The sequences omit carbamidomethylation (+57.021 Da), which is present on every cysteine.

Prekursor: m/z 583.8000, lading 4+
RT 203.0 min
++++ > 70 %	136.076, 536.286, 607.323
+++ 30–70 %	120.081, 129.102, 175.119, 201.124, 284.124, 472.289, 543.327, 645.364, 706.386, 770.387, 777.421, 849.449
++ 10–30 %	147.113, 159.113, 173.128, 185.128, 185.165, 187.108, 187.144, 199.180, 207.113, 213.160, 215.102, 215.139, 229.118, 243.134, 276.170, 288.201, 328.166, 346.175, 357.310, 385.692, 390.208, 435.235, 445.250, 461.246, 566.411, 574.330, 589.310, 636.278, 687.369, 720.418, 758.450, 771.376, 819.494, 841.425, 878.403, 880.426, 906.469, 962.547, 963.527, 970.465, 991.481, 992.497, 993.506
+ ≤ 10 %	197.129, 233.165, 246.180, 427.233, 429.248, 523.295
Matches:
1. FKPFTVEIVDSVEAYATM[+15.9949]LR [99%]
Mods: oxidation on M18; Precursor mass error: -4.8 ppm; Share of listed intensity explained: 55%; Protein: Phosphoglucomutase-1 (PGM1, P36871); Protein positions: 181-200; Organism: Homo sapiens; Observed mass: 2331.171 Da; Order not shown by the fragments: F1-K2, P3-V6, V9-V12
Interpreted peaks:
* 136.076 = Y immonium
* 607.323 = y5
* 536.286 = y4
* 543.327 = y5-CH4SO
* 120.081 = F immonium
* 706.386 = y6-CH4SO
* 770.387 = y6
* 472.289 = y4-CH4SO
* 777.421 = y7-CH4SO
* 849.449 = b7
* 175.119 = y1
* 970.465 = y8
* 841.425 = y7
* 906.469 = y8-CH4SO
* 720.418 = b6
* 288.201 = y2
* 962.547 = b8
* 276.170 = b2
* 346.175 = internal PFT
* 687.369 = internal PFTVEI
* 328.166 = internal PFT-H2O
* 589.310 = y5-H2O
* 385.692 = y6++
* 435.235 = y3

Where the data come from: In terms of species, the sample is from Homo sapiens. HEK293 protein digest; peptides focused on 7 cm IPG strips (pH 3-10 linear or other gradients), strips cut into pieces, peptides eluted and analysed by LC-MS/MS on a Q Exactive. Conditions of this sample: run type: fraction series; strain: HEK293; material: cells; dose: 250 µg peptide; fraction: 03. Proteolysis was carried out with trypsin. Peptide fragmentation: HCD.